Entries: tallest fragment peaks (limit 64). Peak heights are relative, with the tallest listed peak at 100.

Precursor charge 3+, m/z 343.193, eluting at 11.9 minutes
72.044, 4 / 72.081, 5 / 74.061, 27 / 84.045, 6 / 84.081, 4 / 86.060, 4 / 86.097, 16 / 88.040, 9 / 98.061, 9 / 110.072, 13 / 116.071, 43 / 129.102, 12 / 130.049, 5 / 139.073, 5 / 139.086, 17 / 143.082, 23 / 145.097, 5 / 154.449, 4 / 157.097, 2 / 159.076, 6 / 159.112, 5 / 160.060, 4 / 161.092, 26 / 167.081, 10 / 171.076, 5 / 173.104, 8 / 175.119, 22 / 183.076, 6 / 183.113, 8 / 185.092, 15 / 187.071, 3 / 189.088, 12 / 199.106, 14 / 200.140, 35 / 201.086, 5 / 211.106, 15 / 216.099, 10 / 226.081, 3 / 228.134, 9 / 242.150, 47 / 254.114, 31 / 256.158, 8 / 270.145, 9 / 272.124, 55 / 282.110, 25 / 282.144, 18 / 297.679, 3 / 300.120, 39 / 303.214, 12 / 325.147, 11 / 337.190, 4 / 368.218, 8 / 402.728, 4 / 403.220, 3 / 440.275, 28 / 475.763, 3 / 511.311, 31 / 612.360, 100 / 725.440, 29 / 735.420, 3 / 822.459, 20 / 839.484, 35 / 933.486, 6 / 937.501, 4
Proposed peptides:
- STNLTAHKR: 99%
Mods: none | Matched intensity: 41% | Precursor neutral mass: 1026.557 Da | Order not fixed by the main ion series: S1-T2
Peak identities: 175.119 = y1+, 303.214 = y2+, 440.275 = y3+, 511.311 = y4+, 256.158 = y4++, 612.360 = y5+, 725.440 = y6+, 839.484 = y7+, 189.088 = b2+, 297.679 = y5-H2O++, 822.459 = y7-NH3+, 171.076 = b2-H2O+, 161.092 = a2+, 337.190 = prec-H2O+++, 74.061 = immonium T, 84.081 = immonium K-NH3, 86.097 = immonium L/I, 110.072 = immonium H

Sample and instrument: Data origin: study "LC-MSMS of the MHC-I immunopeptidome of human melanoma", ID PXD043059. The sample was sourced from Homo sapiens. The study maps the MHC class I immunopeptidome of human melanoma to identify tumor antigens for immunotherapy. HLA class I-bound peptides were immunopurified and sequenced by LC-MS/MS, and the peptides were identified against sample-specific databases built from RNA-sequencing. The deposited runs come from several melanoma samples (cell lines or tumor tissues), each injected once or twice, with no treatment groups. Experimental condition: extract: MHC class I immunoprecipitated peptides. Note that the peptides were measured with no protease digestion. The measurements were made on orbitrap.